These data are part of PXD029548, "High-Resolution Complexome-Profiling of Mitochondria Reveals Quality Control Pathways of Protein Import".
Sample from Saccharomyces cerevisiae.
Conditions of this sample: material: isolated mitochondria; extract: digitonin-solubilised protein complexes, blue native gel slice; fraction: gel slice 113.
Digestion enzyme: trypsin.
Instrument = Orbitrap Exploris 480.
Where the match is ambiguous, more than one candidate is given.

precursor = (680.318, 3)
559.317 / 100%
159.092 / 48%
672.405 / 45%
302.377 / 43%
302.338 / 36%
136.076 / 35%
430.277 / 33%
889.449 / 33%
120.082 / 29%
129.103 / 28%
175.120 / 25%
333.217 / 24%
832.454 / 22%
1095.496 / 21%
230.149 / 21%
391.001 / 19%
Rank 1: TKEGYYM[Oxidation]FNGC[Carbamidomethyl]IEAAIR, probability 0.90
Mods: oxidation on M7 and carbamidomethylation on C11; Elemental formula: C89H135N23O28S2; Bonds covered: 6 of 16; Protein match: Mitochondrial 2-methylisocitrate lyase ICL2 (ICL2, Q12031); Order not fixed by the main ion series: T1-K2, E3-N9, G10-C11, A14-I16
Labelled peaks: immonium F = 120.082, immonium Y = 136.076, y1 = 175.120, b2 = 230.149, y4 = 430.277, y5 = 559.317, y6 = 672.405, y8 = 889.449